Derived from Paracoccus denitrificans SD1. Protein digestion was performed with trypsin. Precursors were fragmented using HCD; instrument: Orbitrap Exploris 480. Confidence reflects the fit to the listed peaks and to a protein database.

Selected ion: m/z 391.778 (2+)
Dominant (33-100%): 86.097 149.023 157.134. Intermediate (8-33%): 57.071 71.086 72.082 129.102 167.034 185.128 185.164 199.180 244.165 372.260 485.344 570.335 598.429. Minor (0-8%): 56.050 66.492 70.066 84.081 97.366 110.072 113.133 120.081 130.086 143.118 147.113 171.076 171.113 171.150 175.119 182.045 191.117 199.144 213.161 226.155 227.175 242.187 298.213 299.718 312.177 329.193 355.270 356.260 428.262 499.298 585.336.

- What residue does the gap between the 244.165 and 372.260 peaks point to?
  The peaks are 128.095 apart, matching lysine (K) with residue mass 128.095.

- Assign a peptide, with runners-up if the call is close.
  ALILKPK
Confidence in the match: 99%

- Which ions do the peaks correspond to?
  immonium P (70.066), immonium K-NH3 (84.081), immonium L/I (86.097), y1-H2O (129.102), y1-NH3 (130.086), y1 (147.113), a2 (157.134), b2 (185.128), int(LI-CO) (199.180), y2-H2O (226.155), int(LI) (227.175), int(LK) (242.187), y2 (244.165), b3 (298.213), y5^2 (299.718), int(ILK) (355.270), y6^2 (356.260), y3 (372.260), y4 (485.344), y5 (598.429)
Probably co-isolated: VLAAVGPR [z=2] - y1 (175.119), b2 (213.161), y3 (329.193), y4 (428.262), y5 (499.298), y6 (570.335)